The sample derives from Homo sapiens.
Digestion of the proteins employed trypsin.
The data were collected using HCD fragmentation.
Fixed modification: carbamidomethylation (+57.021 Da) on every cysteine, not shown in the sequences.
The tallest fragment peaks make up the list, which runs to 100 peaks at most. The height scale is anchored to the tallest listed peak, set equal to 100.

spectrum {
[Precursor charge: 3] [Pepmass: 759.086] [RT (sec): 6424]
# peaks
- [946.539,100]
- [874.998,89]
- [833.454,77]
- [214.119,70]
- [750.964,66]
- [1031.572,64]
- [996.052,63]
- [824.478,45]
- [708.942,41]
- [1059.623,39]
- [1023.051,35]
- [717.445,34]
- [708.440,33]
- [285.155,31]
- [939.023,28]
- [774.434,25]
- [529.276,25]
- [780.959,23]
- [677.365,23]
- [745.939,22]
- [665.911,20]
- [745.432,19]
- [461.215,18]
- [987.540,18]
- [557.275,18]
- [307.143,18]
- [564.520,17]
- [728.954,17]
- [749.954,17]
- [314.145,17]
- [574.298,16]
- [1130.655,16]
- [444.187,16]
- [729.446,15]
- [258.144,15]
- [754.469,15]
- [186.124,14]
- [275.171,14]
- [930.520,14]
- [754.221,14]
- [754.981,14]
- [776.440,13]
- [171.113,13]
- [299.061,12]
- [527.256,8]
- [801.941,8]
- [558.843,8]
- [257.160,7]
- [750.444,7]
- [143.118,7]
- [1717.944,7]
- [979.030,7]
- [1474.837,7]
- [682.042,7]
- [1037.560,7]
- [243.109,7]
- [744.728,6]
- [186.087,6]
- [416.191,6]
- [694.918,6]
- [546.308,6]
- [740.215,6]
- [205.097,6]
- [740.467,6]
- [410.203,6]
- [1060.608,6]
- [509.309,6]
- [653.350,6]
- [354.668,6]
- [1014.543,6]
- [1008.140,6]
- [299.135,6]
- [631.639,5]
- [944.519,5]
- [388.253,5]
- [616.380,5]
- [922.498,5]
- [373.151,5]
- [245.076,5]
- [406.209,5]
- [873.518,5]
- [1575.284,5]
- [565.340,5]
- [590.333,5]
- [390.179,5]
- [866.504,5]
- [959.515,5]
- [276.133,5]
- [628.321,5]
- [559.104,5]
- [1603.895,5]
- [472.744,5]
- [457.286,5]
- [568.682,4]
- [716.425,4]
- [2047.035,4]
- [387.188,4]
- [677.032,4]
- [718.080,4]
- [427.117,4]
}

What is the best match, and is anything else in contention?
1. [+43.0058]-AVANQTSATFLRVVGSELIQK (high, 99%)

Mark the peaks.
m/z 186.12: a2
m/z 214.12: b2
m/z 257.16: a3
m/z 258.14: y2-NH3
m/z 275.17: y2
m/z 285.16: b3
m/z 314.15: internal-ANQ
m/z 387.19: internal-GSEL
m/z 388.25: y3
m/z 527.26: b5
m/z 694.92: y12++
m/z 745.43: y13++
m/z 745.94: y13++ isotope
m/z 774.43: y7
m/z 780.96: y14++
m/z 824.48: y15++
m/z 873.52: y8
m/z 875.00: y16++
m/z 930.52: y17-NH3++
m/z 939.02: y17++
m/z 987.54: y18-NH3++
m/z 996.05: y18++
m/z 1023.05: y19-NH3++
m/z 1031.57: y19++

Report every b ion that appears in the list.
b2, b3 and b5.

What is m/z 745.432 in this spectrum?
mz=745.432; ion=y13++; description=the last 13 residues (TFLRVVGSELIQK), charge 2+